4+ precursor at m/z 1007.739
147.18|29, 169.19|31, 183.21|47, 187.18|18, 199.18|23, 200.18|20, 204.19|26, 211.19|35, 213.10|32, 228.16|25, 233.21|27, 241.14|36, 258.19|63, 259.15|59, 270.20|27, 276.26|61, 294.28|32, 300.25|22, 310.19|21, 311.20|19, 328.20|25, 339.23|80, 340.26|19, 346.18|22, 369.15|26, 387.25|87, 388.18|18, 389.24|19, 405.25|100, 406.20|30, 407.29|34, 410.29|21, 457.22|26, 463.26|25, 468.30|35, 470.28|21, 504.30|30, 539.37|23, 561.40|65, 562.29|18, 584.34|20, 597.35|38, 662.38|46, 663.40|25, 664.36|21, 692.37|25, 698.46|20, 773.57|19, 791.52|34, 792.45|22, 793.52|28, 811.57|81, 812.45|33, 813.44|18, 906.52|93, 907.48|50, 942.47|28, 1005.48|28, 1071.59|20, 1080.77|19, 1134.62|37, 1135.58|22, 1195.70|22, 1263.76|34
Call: FKEPPVIPATEAGGSTTVVAPIQEESEEEVDETGVEEK
P(correct): 0.90
Elemental formula: C174H275N41O68
Calculated mass: 4026.9321 Da
Bonds covered: 13 of 37
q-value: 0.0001
Source protein: Nascent polypeptide-associated complex subunit alpha isoform X1 (551157, A0A7M7IKX1)
Organism: Apis mellifera
Fragment assignments:
147.18: y1
405.25: y3
504.30: y4
561.40: y5
662.38: y6
791.52: y7
906.52: y8
1005.48: y9
1134.62: y10
300.25: b5++
698.46: b6
811.57: b7
1080.77: b10
793.52: b7-H2O
258.19: y2-H2O or b2-H2O
276.26: y2 or b2
387.25: y3-H2O or b3-H2O
1263.76: y11 or b12-NH3
406.20: y3 13C
562.29: y5 13C
663.40: y6 13C
792.45: y7 13C
812.45: b7 13C
907.48: y8 13C
1135.58: y10 13C

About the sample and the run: Material from Apis mellifera was analysed. The sample: material: hemocytes; extract: cell-surface tryptic shaving peptides. Protease: trypsin. Peptides were fragmented with HCD and the spectra were recorded on Orbitrap Exploris 240. Expect fragment mass errors of up to 0.5 m/z.